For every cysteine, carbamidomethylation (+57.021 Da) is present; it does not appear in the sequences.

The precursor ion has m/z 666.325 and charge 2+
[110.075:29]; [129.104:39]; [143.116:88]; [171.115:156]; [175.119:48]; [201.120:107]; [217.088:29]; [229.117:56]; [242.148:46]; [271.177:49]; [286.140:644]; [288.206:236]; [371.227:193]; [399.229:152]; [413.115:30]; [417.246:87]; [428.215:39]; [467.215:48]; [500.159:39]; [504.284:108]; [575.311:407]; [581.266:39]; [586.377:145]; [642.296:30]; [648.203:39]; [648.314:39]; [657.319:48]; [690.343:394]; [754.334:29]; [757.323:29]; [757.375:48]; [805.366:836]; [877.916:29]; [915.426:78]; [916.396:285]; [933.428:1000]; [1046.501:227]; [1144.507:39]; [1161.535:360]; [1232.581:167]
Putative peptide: VADIQDDASELR
Estimated probability: 0.99
Runners-up: nothing close
Modified residues: none
Monoisotopic mass: 1330.6365 Da
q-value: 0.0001
Annotation: 933.428 (y8), 805.366 (y7), 286.140 (b3), 575.311 (y5), 690.343 (y6), 1161.535 (y10), 916.396 (y8-NH3), 288.206 (y2), 1046.501 (y9), 371.227 (a4), 1232.581 (y11), 171.115 (b2), 399.229 (b4), 504.284 (y4), 143.116 (a2), 417.246 (y3), 915.426 (y8-H2O), 229.117 (internal-DI), 271.177 (y2-NH3), 175.119 (y1), 467.215 (y8²⁺), 657.319 (precursor-H2O²⁺), 242.148 (internal-IQ), 428.215 (internal-ADIQ), 581.266 (y10²⁺), 1144.507 (y10-NH3), 757.323 (b7)

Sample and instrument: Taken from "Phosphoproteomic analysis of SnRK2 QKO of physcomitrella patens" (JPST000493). Sample conditions: organism: Physcomitrella patens. Peptides were generated by digestion with trypsin. The instrument in this experiment was TripleTOF 5600.